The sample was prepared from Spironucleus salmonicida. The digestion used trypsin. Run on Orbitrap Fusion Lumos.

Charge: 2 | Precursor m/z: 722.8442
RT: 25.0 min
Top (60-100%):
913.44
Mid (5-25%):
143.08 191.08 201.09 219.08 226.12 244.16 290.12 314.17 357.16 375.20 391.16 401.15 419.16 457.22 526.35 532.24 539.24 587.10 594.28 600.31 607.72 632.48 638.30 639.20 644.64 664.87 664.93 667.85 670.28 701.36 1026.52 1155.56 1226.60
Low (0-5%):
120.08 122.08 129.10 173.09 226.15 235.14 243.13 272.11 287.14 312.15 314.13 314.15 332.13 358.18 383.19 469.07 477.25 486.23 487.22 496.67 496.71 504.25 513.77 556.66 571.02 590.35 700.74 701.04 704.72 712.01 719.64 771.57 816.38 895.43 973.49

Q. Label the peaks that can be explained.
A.
| m/z | ion |
|---|---|
| 244.16 | y2 |
| 375.20 | y3 |
| 600.31 | y5 |
| 701.36 | y6 |
| 816.38 | y7 |
| 913.44 | y8 |
| 457.22 | y8 2+ |
| 1026.52 | y9 |
| 513.77 | y9 2+ |
| 1155.56 | y10 |
| 1226.60 | y11 |
| 219.08 | b2 |
| 290.12 | b3 |
| 419.16 | b4 |
| 532.24 | b5 |
| 129.10 | y1-H2O |
| 226.15 | y2-H2O |
| 358.18 | y3-NH3 |
| 486.23 | y4-NH3 |
| 895.43 | y8-H2O |
| 272.11 | b3-H2O |
| 401.15 | b4-H2O |
| 191.08 | a2 |
| 391.16 | a4 |
| 504.25 | a5 |
| 173.09 | internal-AE-CO |
| 201.09 | internal-AE |
| 226.12 | internal-PQ |
| 243.13 | internal-EL |
| 314.13 | internal-PDT |
| 314.17 | internal-AEL |
| 332.13 | internal-MAE |
| 357.16 | internal-PQM |
| 539.24 | internal-PDTPQ |
| 670.28 | internal-PDTPQM |

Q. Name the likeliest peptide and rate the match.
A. SMAELPDTPQMPK (99%)

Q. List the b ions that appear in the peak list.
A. b2, b3, b4 and b5.